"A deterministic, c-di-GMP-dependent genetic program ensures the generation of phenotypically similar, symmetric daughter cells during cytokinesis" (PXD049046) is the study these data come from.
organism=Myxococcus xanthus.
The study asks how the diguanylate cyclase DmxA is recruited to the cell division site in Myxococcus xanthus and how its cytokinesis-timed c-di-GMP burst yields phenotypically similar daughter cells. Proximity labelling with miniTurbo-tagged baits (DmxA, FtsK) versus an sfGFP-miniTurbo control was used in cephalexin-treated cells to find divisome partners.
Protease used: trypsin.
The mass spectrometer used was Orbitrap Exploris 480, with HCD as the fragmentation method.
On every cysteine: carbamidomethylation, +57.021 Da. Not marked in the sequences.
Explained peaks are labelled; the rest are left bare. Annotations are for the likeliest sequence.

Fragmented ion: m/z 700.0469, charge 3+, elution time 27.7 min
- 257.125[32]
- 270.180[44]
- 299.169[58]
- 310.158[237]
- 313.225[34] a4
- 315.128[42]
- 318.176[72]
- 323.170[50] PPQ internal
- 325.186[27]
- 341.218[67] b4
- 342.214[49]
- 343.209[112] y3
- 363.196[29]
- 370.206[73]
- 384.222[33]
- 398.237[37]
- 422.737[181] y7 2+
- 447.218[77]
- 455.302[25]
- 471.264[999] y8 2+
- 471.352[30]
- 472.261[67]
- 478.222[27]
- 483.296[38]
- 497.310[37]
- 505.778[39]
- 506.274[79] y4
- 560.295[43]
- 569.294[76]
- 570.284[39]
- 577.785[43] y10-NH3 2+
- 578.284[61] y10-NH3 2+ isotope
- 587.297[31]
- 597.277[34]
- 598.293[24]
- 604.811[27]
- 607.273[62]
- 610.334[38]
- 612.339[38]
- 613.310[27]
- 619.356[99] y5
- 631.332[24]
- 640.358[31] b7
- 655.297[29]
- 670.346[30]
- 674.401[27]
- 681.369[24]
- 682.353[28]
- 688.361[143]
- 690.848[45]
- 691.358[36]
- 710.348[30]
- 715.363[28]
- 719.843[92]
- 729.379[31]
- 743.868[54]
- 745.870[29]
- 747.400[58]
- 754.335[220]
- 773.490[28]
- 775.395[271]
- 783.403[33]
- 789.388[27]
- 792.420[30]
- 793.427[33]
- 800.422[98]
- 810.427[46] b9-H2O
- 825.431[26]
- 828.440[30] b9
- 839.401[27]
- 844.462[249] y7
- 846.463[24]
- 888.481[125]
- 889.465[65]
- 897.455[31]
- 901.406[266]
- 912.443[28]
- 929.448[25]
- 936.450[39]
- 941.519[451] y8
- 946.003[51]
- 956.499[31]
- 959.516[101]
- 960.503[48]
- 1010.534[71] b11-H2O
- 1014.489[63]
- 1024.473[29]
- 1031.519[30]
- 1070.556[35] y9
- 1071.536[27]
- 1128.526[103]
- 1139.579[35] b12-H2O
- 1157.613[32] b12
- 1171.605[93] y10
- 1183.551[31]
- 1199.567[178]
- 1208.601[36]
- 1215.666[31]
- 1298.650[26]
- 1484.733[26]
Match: LGAVLDASTVTEPPQLYPAR
Match probability: 0.99
Modified residues: none | Theoretical neutral mass: 2097.1106 Da | Error: +3.9 ppm | Cleavages seen: 10 of 19 | Neutral mass: 2097.119 Da | Stretches of unproven order: L1-V4, L5-A7, S8-T9, P14-Q15, P18-R20